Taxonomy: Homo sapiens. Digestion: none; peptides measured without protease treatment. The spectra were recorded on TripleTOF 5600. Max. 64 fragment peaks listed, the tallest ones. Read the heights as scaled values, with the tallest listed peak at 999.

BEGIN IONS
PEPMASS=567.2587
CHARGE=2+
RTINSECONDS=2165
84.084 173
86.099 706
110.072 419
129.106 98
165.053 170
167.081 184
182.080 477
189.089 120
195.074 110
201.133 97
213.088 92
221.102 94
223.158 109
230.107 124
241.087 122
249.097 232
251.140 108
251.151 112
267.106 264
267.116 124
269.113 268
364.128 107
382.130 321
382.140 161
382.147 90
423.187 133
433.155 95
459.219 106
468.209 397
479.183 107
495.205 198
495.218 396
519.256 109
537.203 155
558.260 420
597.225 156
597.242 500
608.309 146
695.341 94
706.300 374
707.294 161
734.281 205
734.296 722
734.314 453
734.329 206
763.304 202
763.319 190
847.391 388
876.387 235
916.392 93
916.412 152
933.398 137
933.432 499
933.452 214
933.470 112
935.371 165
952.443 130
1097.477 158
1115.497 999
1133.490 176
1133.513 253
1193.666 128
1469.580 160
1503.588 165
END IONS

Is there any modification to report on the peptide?
No, nothing to report.

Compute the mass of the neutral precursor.
It is 1132.503 Da, since (m/z − 1.00728) × 2 gives that value.

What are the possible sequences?
QELDEHISY
Estimated confidence: confident

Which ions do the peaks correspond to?
182.080 y1, 269.113 y2, 519.256 y4, 763.319 y6, 952.443 b8, 468.209 b4-18, 597.242 b5-18, 734.314 b6-18, 847.391 b7-18, 558.260 prec-18^2, 1133.513 prec, 495.218 internal-LDEH, 86.099 immonium L/I, 110.072 immonium H

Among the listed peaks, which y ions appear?
y1, y2, y4 and y6.

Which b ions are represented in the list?
b8.

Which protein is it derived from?
Exocyst complex component 5 (EXOC5, O00471), residues 97 to 105.